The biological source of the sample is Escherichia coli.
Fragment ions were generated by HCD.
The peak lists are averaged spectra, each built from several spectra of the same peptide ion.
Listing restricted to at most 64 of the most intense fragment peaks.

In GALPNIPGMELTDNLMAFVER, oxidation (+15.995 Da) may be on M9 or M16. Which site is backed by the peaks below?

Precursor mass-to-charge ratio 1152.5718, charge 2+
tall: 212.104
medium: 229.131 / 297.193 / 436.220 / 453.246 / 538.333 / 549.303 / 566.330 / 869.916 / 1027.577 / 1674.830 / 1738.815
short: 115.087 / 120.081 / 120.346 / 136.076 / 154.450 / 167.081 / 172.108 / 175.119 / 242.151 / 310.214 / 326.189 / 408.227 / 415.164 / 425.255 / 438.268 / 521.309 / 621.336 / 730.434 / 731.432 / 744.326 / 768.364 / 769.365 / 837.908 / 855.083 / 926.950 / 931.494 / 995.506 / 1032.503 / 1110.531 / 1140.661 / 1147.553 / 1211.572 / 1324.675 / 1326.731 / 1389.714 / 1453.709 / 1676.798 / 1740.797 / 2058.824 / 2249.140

On the basis of y8 at 995.506, y9 at 1110.531 and y10 at 1211.572, the site that fits is M16, not M9. Modified at M16: GALPNIPGMELTDNLM(+15.99)AFVER.

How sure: 0.99
Assignments:
mz,ion
212.10,internal-PN
1738.82,y15
1674.83,y15-CH4SO
436.22,b5-NH3
869.92,y15^2
566.33,b6
453.25,b5
538.33,a6
549.30,b6-NH3
1211.57,y10
175.12,y1
1110.53,y9
242.15,b3
995.51,y8
837.91,y15-CH4SO^2
120.08,imm(F)
1453.71,y12
1324.68,y11
621.34,y5
415.16,internal-PGME
931.49,y8-CH4SO
1389.71,y12-CH4SO
425.26,a5
768.36,y6
438.27,internal-LPNI